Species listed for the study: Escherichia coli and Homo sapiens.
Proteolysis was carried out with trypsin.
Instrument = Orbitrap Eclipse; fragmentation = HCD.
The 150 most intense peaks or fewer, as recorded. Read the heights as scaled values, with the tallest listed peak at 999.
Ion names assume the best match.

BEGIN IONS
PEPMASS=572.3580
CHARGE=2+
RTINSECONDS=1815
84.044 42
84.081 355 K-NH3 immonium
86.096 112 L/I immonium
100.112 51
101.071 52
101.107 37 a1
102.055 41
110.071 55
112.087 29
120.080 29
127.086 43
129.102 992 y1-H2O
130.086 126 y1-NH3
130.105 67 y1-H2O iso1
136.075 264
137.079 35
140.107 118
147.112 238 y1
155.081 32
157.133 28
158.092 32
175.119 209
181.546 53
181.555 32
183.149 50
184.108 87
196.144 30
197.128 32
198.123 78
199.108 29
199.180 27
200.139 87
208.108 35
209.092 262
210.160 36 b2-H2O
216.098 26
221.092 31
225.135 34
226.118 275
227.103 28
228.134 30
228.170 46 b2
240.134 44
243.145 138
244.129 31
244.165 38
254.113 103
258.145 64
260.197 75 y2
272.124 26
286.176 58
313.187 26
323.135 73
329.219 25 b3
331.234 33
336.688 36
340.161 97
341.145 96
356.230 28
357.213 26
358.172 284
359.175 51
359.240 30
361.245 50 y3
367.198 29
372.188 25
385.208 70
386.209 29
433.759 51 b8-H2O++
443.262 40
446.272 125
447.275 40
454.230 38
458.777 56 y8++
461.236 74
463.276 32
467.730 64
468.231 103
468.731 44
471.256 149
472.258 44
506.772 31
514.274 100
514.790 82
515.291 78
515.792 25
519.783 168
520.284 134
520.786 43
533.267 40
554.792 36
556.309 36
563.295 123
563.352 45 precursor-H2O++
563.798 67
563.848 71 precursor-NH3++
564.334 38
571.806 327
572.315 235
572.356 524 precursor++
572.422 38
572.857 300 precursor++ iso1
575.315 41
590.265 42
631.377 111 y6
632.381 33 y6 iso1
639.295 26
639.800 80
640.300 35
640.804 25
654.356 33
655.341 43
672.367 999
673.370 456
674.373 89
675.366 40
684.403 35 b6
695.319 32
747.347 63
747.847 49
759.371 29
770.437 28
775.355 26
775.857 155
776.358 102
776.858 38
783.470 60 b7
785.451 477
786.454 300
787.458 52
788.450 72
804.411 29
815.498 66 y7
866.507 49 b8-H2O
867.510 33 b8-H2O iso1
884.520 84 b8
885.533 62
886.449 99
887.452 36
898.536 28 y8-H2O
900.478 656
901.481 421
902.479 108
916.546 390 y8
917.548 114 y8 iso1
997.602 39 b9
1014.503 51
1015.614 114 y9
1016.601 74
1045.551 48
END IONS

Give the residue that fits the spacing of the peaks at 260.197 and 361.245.
The distance between the peaks is 101.048, which fits the residue mass of threonine (T), 101.048.

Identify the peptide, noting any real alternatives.
KVTK[+56.0262]GNVTIK
Reliability: 90%

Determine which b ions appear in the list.
b2, b3, b6, b7, b8 and b9.

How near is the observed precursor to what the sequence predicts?
Referenced to the computed m/z of 572.3584, the error is -0.8 ppm.